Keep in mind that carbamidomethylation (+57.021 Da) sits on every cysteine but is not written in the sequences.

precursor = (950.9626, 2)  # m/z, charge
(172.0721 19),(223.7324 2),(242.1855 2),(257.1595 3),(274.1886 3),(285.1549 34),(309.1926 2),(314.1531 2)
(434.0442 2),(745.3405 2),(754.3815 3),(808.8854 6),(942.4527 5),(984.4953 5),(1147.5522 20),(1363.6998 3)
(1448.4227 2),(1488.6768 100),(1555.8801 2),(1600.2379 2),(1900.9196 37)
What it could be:
* NGLKPEDYPAHFEEVR, very likely
PTMs: none
Precursor mass error: -0.5 ppm
Explained intensity: 93%
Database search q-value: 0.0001
Protein: Large ribosomal subunit protein uL18 (rpl18p, A0A060HR24)
Protein positions: 167-182
Species: Nitrososphaera viennensis
Observed mass: 1899.911 Da
Order not shown by the fragments: N1-G2, P5-D7, P9-E14, V15-R16
Labelled peaks:
| m/z | ion |
|---|---|
| 274.1886 | y2+ |
| 984.4953 | y8+ |
| 1147.5522 | y9+ |
| 1488.6768 | y12+ |
| 808.8854 | y13++ |
| 172.0721 | b2+ |
| 285.1549 | b3+ |
| 754.3815 | b7+ |
| 257.1595 | a3+ |
| 942.4527 | parent-NH3++ |
| 1900.9196 | parent+ |
| 242.1855 | int. LK |

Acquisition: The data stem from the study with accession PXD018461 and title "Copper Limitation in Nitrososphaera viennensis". The material is from Nitrososphaera viennensis EN76. The sample: strain: EN76; material: cells; treatment: copper limitation (TETA chelator); time: 13 days; extract: TRIzol protein extract. The sample was digested using trypsin. Tandem mass spectra were obtained on Q Exactive Plus. These are deconvoluted peaks, so an ion of higher charge, the precursor included, can appear at its 1+ m/z.